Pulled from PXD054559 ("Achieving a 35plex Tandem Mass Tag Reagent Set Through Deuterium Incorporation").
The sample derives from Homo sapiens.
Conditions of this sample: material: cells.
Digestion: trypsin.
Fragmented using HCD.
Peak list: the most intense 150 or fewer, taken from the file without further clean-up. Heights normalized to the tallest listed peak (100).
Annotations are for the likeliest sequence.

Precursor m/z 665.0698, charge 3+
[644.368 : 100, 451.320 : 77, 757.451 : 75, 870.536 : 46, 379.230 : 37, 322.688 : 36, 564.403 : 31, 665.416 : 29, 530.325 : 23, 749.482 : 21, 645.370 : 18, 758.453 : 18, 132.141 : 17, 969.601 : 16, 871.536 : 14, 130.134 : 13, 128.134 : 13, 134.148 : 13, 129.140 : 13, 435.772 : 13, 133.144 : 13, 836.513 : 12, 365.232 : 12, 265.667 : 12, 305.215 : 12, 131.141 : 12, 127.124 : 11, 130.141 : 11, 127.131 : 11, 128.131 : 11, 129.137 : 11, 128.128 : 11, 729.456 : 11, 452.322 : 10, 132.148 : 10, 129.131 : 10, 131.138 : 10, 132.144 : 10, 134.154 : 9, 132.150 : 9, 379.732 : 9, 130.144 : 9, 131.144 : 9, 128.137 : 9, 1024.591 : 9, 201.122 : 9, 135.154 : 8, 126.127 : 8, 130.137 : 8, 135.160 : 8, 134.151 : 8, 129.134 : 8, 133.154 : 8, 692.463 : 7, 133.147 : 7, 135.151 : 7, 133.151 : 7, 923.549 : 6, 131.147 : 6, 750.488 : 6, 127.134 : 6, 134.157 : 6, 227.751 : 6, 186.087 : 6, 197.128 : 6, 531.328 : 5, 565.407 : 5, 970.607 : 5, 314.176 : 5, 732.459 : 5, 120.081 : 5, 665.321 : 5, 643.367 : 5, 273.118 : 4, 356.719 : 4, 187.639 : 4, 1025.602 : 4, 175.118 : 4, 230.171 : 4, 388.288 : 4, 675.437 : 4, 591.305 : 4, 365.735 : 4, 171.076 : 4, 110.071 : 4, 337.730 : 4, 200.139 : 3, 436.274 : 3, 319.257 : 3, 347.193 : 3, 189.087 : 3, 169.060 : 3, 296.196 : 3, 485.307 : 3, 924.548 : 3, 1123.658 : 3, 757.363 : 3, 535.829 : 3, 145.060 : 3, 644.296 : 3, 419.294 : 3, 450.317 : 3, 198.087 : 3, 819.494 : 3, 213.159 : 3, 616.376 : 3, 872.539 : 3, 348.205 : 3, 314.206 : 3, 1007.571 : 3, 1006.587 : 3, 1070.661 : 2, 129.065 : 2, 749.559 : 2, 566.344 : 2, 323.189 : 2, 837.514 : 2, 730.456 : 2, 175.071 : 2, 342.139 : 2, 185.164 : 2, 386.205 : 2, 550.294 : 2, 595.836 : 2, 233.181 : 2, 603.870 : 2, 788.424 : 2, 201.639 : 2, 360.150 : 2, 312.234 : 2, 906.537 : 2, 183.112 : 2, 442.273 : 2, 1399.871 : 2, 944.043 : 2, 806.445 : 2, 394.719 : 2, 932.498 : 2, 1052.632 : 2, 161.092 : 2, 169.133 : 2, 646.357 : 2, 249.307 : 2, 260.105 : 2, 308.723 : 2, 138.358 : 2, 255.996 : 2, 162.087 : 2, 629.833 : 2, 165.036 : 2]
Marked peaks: 451.320 [y1 +K[TMTpro]], 564.403 [y2 +I], 692.463 [y3 +Q], 749.482 [y4 +G], 836.513 [y5 +S], 923.549 [y6 +S], 1024.591 [y7 +T], 1123.658 [y8 +V], 530.325 [b2 +[TMTpro]-PQ], 644.368 [b3 +N], 757.451 [b4 +I], 870.536 [b5 +L], 969.601 [b6 +V], 1070.661 [b7 +T], 675.437 [y3-NH3], 732.459 [y4-NH3], 819.494 [y5-NH3], 1006.587 [y7-H2O], 1007.571 [y7-NH3], 1052.632 [b7-H2O], 616.376 [a3], 729.456 [a4], 145.060 [SG internal], 161.092 [TS-CO internal], 171.076 [TS-H2O internal], 175.071 [SS internal], 183.112 [VT-H2O internal], 185.164 [LV-CO internal], 186.087 [GQ internal], 189.087 [TS internal], 201.122 [VT internal], 213.159 [LV internal], 273.118 [SGQ internal], 296.196 [LVT-H2O internal], 314.206 [LVT internal], 360.150 [SSGQ internal], 386.205 [SGQI internal], 305.215 [cleaved tag], 126.127 [reporter], 127.124 [reporter], 127.131 [reporter], 127.134 [reporter], 128.128 [reporter], 128.131 [reporter], 128.134 [reporter], 128.137 [reporter], 129.131 [reporter], 129.134 [reporter], 129.137 [reporter], 129.140 [reporter], 130.134 [reporter], 130.137 [reporter], 130.141 [reporter], 130.144 [reporter], 131.138 [reporter], 131.141 [reporter], 131.144 [reporter], 131.147 [reporter], 132.141 [reporter], 132.144 [reporter], 132.148 [reporter], 132.150 [reporter], 133.144 [reporter], 133.147 [reporter], 133.151 [reporter], 133.154 [reporter], 134.148 [reporter], 134.151 [reporter], 134.154 [reporter], 134.157 [reporter], 135.151 [reporter], 135.154 [reporter], 135.160 [reporter], 452.322 [y1+i], 531.328 [b2+i], 565.407 [y2+i], 645.370 [b3+i], 730.456 [a4+i], 750.488 [y4+i], 758.453 [b4+i], 837.514 [y5+i], 871.536 [b5+i], 872.539 [b5+2i], 924.548 [y6+i], 970.607 [b6+i], 1025.602 [y7+i]
Assignment: [TMTpro]-PQNILVTSSGQIK[TMTpro] (0.99)
Mods: a TMTpro tag on the N-terminus and a TMTpro tag on K13 | Calculated mass: 1992.1865 Da | Precursor error: +0.6 ppm | Matched intensity: 76% | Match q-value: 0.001 | From protein: Cyclin-dependent kinase 6 (CDK6, Q00534) | Species: Homo sapiens | Residues whose order the peaks leave open: P1-Q2